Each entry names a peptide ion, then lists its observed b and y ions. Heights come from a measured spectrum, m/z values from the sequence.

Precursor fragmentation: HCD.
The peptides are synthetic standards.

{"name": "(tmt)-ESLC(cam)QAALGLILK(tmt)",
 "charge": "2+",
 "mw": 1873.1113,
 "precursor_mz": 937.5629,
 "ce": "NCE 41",
 "msms": [[376.276, 1000, "y(1)"], [918.455, 870, "b(6)"], [989.492, 840, "b(7)"], [446.245, 830, "b(2)"], [847.418, 810, "b(5)"], [489.360, 780, "y(2)"], [359.213, 740, "b(1)"], [559.329, 540, "b(3)"], [719.360, 540, "b(4)"], [1159.598, 490, "b(9)"], [772.549, 450, "y(5)"], [602.444, 370, "y(3)"], [1102.576, 310, "b(8)"], [885.633, 220, "y(6)"], [1272.682, 210, "b(10)"], [956.671, 190, "y(7)"], [715.528, 150, "y(4)"], [1027.708, 120, "y(8)"], [1385.766, 70, "b(11)"], [1155.766, 50, "y(9)"], [1315.797, 50, "y(10)"], [1428.881, 20, "y(11)"], [1498.850, 20, "b(12)"], [1515.913, 20, "y(12)"]]}

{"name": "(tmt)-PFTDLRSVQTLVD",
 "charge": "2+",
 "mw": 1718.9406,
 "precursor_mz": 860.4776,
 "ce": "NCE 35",
 "msms": [[690.366, 1000, "b(4)"], [1030.589, 770, "y(9)"], [744.425, 690, "b(11)++"], [687.883, 560, "b(10)++"], [793.959, 540, "b(12)++"], [637.359, 150, "b(9)++"], [474.291, 120, "b(2)"], [803.450, 110, "b(5)"], [233.113, 100, "y(2)"], [480.279, 90, "b(6)++"], [1246.664, 80, "y(11)"], [1145.616, 70, "y(10)"], [1393.732, 70, "y(12)"], [523.795, 60, "b(7)++"], [575.339, 60, "b(3)"], [134.045, 30, "y(1)"]]}

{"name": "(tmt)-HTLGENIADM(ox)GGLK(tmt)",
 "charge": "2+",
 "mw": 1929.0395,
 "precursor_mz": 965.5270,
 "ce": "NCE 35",
 "msms": [[376.276, 1000, "y(1)"], [367.229, 570, "b(1)"], [1180.616, 470, "b(9)"], [468.277, 410, "b(2)"], [581.361, 290, "b(3)"], [767.425, 260, "b(5)"], [881.468, 260, "b(6)"], [603.403, 230, "y(4)"], [750.438, 210, "y(5)"], [994.552, 190, "b(7)"], [638.382, 140, "b(4)"], [1065.589, 130, "b(8)"], [1349.693, 130, "y(11)"], [546.381, 100, "y(3)"], [936.502, 100, "y(7)"], [1163.629, 70, "y(9)"], [1462.777, 70, "y(12)"], [1554.778, 70, "b(13)"], [865.465, 60, "y(6)"], [489.360, 50, "y(2)"]]}

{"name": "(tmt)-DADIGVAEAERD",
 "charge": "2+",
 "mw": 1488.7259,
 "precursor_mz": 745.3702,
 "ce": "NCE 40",
 "msms": [[531.261, 1000, "b(3)"], [701.367, 700, "b(5)"], [345.197, 670, "b(1)"], [959.479, 640, "y(9)"], [800.435, 350, "b(6)"], [1145.543, 350, "y(11)"], [490.226, 330, "y(4)"], [290.146, 290, "y(2)"], [871.472, 240, "b(7)"], [846.395, 210, "y(8)"], [644.345, 160, "b(4)"], [1000.515, 160, "b(8)"], [416.234, 120, "b(2)"], [690.305, 100, "y(6)"], [678.852, 80, "b(11)++"], [1074.506, 80, "y(10)"], [1200.595, 60, "b(10)"], [419.188, 50, "y(3)"], [619.268, 40, "y(5)"], [789.374, 40, "y(7)"], [1071.552, 30, "b(9)"], [134.045, 20, "y(1)"]]}

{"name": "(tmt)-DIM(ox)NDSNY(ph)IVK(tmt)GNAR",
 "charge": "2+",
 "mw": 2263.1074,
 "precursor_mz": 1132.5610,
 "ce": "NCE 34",
 "msms": [[345.197, 1000, "b(1)"], [834.386, 780, "b(5)"], [417.220, 670, "y(4)"], [458.281, 490, "b(2)"], [1430.735, 450, "y(10)"], [774.478, 400, "y(5)"], [715.871, 370, "y(10)++"], [960.466, 370, "y(14)++"], [175.119, 320, "y(1)"], [246.156, 170, "y(2)"], [873.547, 170, "y(6)"], [986.631, 170, "y(7)"], [605.317, 160, "b(3)"], [719.360, 120, "b(4)"], [1045.505, 100, "b(14)++"], [360.199, 90, "y(3)"], [903.924, 70, "y(13)++"], [1229.661, 70, "y(8)"], [830.406, 60, "y(12)++"], [921.419, 50, "b(6)"], [1343.703, 50, "y(9)"]]}

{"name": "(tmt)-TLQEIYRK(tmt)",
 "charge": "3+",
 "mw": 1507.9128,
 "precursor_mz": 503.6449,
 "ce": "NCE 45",
 "msms": [[701.403, 1000, "b(4)"], [572.361, 940, "b(3)"], [376.276, 820, "y(1)"], [444.302, 780, "b(2)"], [331.218, 660, "b(1)"], [404.766, 180, "y(4)++"], [814.487, 150, "b(5)"], [589.858, 110, "y(7)++"], [1065.625, 70, "y(6)"], [937.567, 60, "y(5)"], [348.224, 50, "y(3)++"], [533.316, 50, "y(6)++"], [567.329, 50, "b(7)++"], [469.287, 40, "y(5)++"], [266.692, 30, "y(2)++"], [695.440, 30, "y(3)"], [808.524, 30, "y(4)"], [532.377, 20, "y(2)"]]}

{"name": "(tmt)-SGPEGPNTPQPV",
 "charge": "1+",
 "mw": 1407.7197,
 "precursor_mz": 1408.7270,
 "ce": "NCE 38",
 "msms": [[600.319, 1000, "b(4)"], [868.436, 870, "b(7)"], [657.341, 780, "b(5)"], [374.224, 480, "b(2)"], [215.139, 380, "y(2)"], [317.202, 330, "b(1)"], [969.484, 330, "b(8)"], [1194.595, 120, "b(10)"], [440.250, 90, "y(4)"], [471.276, 90, "b(3)"], [754.393, 70, "b(6)"], [118.086, 30, "y(1)"], [1066.537, 30, "b(9)"], [541.298, 20, "y(5)"]]}

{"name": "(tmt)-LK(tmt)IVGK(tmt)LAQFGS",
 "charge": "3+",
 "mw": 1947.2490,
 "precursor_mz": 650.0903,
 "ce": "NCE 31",
 "msms": [[456.836, 1000, "b(4)++"], [407.302, 647, "b(3)++"], [756.036, 471, "b(8)++"], [820.065, 471, "b(9)++"], [350.760, 412, "b(2)++"], [663.976, 323, "b(6)++"], [310.140, 265, "y(3)"], [720.518, 265, "b(7)++"], [1036.599, 265, "y(8)"], [343.254, 176, "b(1)"], [803.508, 176, "y(11)++"], [1135.667, 176, "y(9)"], [163.071, 118, "y(2)"], [438.198, 118, "y(4)"], [485.347, 88, "b(5)++"], [893.600, 88, "b(10)++"], [1248.751, 59, "y(10)"], [106.050, 29, "y(1)"], [622.320, 29, "y(6)"], [813.596, 29, "b(3)"]]}

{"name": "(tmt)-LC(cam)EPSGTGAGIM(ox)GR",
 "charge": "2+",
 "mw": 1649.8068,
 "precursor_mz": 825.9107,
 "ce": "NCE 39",
 "msms": [[632.328, 1000, "b(3)"], [343.254, 804, "b(1)"], [503.285, 649, "b(2)"], [175.119, 299, "y(1)"], [1159.562, 258, "b(10)"], [232.140, 227, "y(2)"], [1031.503, 124, "b(8)"], [1102.540, 124, "b(9)"], [873.434, 113, "b(6)"], [816.412, 93, "b(5)"], [974.481, 82, "b(7)"], [1019.494, 72, "y(11)"], [729.380, 62, "b(4)"], [1272.646, 52, "b(11)"]]}

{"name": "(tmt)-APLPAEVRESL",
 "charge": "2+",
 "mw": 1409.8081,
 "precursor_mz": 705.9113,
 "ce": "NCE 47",
 "msms": [[301.207, 1000, "b(1)"], [511.344, 709, "b(3)"], [603.346, 407, "y(5)"], [398.260, 267, "b(2)"], [900.479, 209, "y(8)"], [679.434, 186, "b(5)"], [808.477, 174, "b(6)"], [1110.615, 174, "y(10)"], [504.278, 93, "y(4)"], [132.102, 70, "y(1)"], [219.134, 70, "y(2)"], [803.426, 58, "y(7)"], [732.389, 47, "y(6)"], [1013.563, 35, "y(9)"], [532.327, 23, "b(8)++"], [608.397, 23, "b(4)"], [907.545, 23, "b(7)"], [348.177, 12, "y(3)"]]}